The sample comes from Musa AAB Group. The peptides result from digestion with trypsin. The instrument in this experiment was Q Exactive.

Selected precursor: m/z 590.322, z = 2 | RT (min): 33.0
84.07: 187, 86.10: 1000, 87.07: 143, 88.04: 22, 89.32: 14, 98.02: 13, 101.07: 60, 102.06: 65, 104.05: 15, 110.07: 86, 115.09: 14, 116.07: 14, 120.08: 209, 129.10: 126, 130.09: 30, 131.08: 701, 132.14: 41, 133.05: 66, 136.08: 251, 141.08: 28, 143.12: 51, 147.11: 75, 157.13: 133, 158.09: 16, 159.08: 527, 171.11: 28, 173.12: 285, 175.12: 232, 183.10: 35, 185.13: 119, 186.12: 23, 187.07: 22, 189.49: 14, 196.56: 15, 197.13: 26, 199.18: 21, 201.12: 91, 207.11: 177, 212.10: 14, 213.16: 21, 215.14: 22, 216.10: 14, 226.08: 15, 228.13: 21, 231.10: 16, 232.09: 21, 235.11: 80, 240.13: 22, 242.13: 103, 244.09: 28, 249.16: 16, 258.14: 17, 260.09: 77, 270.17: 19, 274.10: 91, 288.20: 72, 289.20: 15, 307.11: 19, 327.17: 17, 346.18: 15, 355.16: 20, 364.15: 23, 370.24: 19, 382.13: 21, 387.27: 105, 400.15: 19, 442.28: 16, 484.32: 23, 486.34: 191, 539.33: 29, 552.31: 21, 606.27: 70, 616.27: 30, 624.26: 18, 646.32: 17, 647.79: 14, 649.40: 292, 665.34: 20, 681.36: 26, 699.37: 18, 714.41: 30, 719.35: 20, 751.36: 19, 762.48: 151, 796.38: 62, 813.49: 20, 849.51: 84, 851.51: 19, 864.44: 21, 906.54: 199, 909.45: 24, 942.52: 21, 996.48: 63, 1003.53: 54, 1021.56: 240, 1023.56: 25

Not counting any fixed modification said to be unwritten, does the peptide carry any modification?
Modifications to report: none.

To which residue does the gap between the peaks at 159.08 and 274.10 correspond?
The match is aspartate (D): gap 115.02, residue mass 115.03.

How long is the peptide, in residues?
11 residues long.

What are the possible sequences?
#1 SADGSLYVVLR	99%

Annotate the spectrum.
86.10: immonium L/I
88.04: immonium D
131.08: a2
136.08: immonium Y
158.09: y1-NH3
159.08: b2
175.12: y1
187.07: internal-AD
201.12: internal-SL
213.16: internal-VL
240.13: internal-GSL-H2O
244.09: internal-ADG
258.14: internal-GSL
260.09: internal-DGS
274.10: b3
288.20: y2
370.24: y3-NH3
387.27: y3
400.15: b5-H2O
486.34: y4
649.40: y5
762.48: y6
849.51: y7
906.54: y8
1021.56: y9

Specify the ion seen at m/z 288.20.
The peak at m/z 288.20 comes from y2, that is, the last 2 residues (LR), charge 1+.

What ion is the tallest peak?
Peak m/z 86.10 -> immonium L/I: the immonium ion of leucine or isoleucine.

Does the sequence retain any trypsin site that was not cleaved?
Zero.

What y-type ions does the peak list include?
y1, y2, y3, y4, y5, y6, y7, y8 and y9.